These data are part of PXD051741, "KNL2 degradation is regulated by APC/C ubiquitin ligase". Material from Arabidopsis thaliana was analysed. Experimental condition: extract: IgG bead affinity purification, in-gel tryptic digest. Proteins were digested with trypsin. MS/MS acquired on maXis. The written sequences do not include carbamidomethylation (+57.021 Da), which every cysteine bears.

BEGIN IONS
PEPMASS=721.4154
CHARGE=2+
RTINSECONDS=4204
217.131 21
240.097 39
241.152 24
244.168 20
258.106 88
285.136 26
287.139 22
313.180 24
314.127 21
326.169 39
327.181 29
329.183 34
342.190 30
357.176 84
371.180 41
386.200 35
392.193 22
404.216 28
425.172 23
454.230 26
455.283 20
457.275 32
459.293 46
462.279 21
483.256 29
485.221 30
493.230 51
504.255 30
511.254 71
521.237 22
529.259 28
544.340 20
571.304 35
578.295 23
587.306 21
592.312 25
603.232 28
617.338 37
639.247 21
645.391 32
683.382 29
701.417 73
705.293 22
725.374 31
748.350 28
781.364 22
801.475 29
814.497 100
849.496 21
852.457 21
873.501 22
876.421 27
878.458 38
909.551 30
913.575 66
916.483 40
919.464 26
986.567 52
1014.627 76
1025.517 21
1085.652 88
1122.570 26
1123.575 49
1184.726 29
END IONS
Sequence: (ac)-TNVATVLLEAGLAK
Chance of being right: 90%
Chemical formula: C64H112N16O21; Calculated mass: 1440.8188 Da; Bond coverage: 7 of 13; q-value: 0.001; Neutral mass: 1440.816 Da; Residues whose order the peaks leave open: T1-N2, L8-E9, A10-K14
Ions assigned: y5 = 459.293, y7 = 701.417, y8 = 814.497, y9 = 913.575, y10 = 1014.627, y11 = 1085.652, y12 = 1184.726, b2 = 258.106, b3 = 357.176, b5 = 529.259, y6-NH3 = 571.304, b2-H2O = 240.097, b5-H2O = 511.254, a3 = 329.183, NVAT internal = 386.200, VLLE internal = 455.283